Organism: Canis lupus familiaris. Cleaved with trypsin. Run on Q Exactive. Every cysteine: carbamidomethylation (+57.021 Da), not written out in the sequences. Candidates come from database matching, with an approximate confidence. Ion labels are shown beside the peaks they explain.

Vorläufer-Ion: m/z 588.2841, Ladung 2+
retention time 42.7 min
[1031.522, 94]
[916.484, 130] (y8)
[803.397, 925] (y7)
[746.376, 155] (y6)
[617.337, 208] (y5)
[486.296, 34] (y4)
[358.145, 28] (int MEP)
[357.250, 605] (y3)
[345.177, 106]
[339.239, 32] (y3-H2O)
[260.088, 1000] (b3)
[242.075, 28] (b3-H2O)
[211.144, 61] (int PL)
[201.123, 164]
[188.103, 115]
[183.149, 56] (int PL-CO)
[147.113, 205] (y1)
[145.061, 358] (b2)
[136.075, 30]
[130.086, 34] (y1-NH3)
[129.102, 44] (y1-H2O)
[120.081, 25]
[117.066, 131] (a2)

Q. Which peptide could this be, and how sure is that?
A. SGDLGEMEPLK 99%

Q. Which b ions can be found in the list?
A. b2 and b3.